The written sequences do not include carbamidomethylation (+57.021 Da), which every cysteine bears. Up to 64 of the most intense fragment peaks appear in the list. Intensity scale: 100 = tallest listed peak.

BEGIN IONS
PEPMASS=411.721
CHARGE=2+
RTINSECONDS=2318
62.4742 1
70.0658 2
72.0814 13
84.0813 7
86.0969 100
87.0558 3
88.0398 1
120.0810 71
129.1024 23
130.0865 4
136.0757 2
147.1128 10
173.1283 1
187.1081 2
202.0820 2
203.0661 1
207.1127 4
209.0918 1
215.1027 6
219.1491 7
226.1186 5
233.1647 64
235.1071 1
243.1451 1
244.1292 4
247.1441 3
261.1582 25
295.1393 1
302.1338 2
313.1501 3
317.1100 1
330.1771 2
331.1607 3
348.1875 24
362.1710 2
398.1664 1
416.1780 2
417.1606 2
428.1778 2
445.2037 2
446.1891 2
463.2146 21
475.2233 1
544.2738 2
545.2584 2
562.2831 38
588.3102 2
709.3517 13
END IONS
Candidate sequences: {"LFVDSNK": "very high, 99%"}
Chemical formula: C37H59N9O12; Bond coverage: 6 of 6; Source protein: Putative lipoprotein (PBR_0087, D8DXQ4); Location: 555-561; Observed mass: 821.427 Da; Stretches of unproven order: none
Peaks accounted for: 72.08 (Imm-V), 84.08 (Imm-K-NH3), 86.10 (Imm-L/I), 87.06 (Imm-N), 88.04 (Imm-D), 120.08 (Imm-F), 129.10 (y1-H2O), 130.09 (y1-NH3), 147.11 (y1), 187.11 (int(VD-CO)), 202.08 (int(SN)), 203.07 (int(DS)), 215.10 (int(VD)), 219.15 (int(FV-CO)), 233.16 (a2), 243.15 (y2-H2O), 244.13 (y2-NH3), 247.14 (int(FV)), 261.16 (b2), 302.13 (int(VDS)), 317.11 (int(DSN)), 330.18 (y3-H2O), 331.16 (y3-NH3), 348.19 (y3), 362.17 (int(FVD)), 416.18 (int(VDSN)), 445.20 (y4-H2O), 446.19 (y4-NH3), 463.21 (y4), 544.27 (b5-H2O), 545.26 (y5-NH3), 562.28 (b5), 709.35 (y6)

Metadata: organism=Segatella baroniae B14. Prevotella bryantii B14 was grown anaerobically with or without monensin (ethanol vehicle control) and sampled over 72 h for label-free proteomics. The design compares monensin-treated and control cultures across time points, with triplicate cultures. Recorded for this sample: strain: B14; material: cells; medium: M2-B. Protease used: trypsin. Acquisition: HCD on Q Exactive HF.